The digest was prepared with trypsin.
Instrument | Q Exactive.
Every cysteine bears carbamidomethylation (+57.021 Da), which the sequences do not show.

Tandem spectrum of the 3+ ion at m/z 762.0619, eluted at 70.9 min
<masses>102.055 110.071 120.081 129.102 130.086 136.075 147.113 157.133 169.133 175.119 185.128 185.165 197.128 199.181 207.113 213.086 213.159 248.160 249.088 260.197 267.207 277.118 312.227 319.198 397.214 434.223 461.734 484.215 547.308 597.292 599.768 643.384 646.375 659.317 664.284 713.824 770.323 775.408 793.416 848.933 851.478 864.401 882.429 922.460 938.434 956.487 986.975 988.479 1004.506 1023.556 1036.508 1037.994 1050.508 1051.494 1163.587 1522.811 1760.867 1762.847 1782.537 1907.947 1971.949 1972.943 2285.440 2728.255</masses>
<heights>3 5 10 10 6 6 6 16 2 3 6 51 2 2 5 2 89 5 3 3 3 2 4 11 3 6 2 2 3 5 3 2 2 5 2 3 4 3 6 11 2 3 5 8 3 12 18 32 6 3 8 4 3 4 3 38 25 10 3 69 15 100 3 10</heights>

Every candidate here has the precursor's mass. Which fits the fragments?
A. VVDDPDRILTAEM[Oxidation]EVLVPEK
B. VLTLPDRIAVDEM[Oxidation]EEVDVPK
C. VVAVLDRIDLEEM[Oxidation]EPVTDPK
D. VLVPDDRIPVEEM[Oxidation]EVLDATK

D

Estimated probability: 99%
Marked peaks: 1972.943 = y17 | 213.159 = b2 | 185.165 = a2 | 1760.867 = y15 | 986.975 = y17^2 | 319.198 = y3 | 129.102 = y1-18 | 1036.508 = y18^2 | 922.460 = y8 | 147.113 = y1 | 1004.506 = y18-64^2 | 130.086 = y1-17 | 434.223 = y4 | 248.160 = y2 | 1051.494 = y9 | 312.227 = b3 | 775.408 = y7 | 547.308 = y5 | 102.055 = immonium E | 646.375 = y6 | 169.133 = internal-VP-28 | 461.734 = y8^2 | 213.086 = internal-PD | 484.215 = internal-PDDR | 197.128 = internal-VP